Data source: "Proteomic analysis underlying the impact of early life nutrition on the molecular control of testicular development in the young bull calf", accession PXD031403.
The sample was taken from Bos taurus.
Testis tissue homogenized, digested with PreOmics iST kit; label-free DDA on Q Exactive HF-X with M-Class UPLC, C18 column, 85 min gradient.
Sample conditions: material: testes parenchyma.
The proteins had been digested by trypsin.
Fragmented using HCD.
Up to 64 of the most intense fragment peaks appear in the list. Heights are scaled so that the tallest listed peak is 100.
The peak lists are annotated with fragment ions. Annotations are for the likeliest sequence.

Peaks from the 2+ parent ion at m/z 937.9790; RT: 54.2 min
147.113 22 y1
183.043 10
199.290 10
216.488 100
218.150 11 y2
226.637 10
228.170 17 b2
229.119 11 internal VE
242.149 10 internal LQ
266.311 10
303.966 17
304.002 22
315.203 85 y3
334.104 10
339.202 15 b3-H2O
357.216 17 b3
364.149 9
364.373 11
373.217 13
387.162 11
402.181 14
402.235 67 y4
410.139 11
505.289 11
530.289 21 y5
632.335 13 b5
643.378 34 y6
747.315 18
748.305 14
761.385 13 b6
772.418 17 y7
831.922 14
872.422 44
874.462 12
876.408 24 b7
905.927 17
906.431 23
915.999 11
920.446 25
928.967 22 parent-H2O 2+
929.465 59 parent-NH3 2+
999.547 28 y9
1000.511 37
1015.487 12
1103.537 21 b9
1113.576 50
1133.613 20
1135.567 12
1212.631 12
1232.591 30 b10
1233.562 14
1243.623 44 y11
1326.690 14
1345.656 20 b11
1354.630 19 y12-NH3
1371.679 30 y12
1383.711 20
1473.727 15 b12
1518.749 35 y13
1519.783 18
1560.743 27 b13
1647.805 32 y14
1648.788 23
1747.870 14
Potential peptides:
1) KVEFQEN[+0.9840]NIELQSPAK (very strong, 98%)
Modified residues: deamidation on N7 | Elemental formula: C82H131N21O29 | Calculated mass: 1873.9422 Da | Intensity explained: 52% | Protein: A-kinase anchoring protein 12 (AKAP12, A0A3Q1MSB2) | Taxon: Bos taurus